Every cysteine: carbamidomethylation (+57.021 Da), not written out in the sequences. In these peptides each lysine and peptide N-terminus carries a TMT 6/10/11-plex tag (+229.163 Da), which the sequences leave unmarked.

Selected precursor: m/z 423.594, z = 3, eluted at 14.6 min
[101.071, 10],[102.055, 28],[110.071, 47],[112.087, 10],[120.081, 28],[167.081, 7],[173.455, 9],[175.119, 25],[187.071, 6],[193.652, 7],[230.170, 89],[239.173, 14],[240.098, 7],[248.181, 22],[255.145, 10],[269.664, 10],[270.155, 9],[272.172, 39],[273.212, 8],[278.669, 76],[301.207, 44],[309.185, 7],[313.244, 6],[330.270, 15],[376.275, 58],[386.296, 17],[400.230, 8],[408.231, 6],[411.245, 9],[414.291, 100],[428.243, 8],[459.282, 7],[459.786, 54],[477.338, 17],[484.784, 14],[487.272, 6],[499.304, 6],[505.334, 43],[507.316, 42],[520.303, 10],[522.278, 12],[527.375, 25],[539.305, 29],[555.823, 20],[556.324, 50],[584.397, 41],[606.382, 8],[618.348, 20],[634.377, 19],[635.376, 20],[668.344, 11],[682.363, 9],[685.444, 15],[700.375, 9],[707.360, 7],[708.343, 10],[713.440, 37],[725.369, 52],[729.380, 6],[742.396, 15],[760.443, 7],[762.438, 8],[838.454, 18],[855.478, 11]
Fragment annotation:
175.119,y1
272.172,y2
278.669,y4^2+
742.396,y6
855.478,y7
428.243,y7^2+
484.784,y8^2+
301.207,b1
414.291,b2
527.375,b3
584.397,b4
713.440,b5
499.304,b7^2+
255.145,y2-NH3
411.245,y3-NH3
539.305,y4-NH3
270.155,y4-NH3^2+
668.344,y5-NH3
725.369,y6-NH3
838.454,y7-NH3
273.212,a1
386.296,a2
685.444,a5
187.071,internal-GE
101.071,imm Q
102.055,imm E
112.087,imm R-NH3
230.170,whole tag
Possible identities: {"AILGEQRPR": "confident, 99%"}
Elemental formula: C52[13C]4H98N17[15N]O15; Share of listed intensity explained: 55%; Source protein: Ribosome quality control complex subunit TCF25 (TCF25, Q9BQ70); Residues: 199-207; Taxon: Homo sapiens

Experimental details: The sample under study is from Homo sapiens. Sample conditions: material: sperm from semen; clinical group: normal. The digesting enzyme was trypsin. MS/MS on Orbitrap Fusion, fragmentation by HCD.